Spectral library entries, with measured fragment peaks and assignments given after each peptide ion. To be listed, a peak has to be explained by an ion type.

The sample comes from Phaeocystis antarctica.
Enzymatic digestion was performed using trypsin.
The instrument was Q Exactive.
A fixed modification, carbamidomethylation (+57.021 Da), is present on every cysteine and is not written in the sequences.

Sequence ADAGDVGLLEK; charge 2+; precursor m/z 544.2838
<peaks>
84.045; I=119 "immonium E-H2O"
84.081; I=248 "immonium K-NH3"
86.097; I=999 "immonium L/I"
88.040; I=69 "immonium D"
102.055; I=40 "immonium E"
129.102; I=299 "y1-H2O+"
130.086; I=90 "y1-NH3+"
147.113; I=159 "y1+"
159.077; I=287 "a2+"
187.071; I=396 "b2+"
230.114; I=30 "a3+"
240.097; I=61 "b3-H2O+"
244.092; I=97 "DAG internal"
258.106; I=28 "b3+"
258.145; I=42 "y2-H2O+"
276.155; I=69 "y2+"
389.238; I=80 "y3+"
559.344; I=85 "y5+"
658.411; I=78 "y6+"
773.437; I=25 "y7+"
830.461; I=75 "y8+"
901.489; I=83 "y9+"
</peaks>
Match probability: 0.99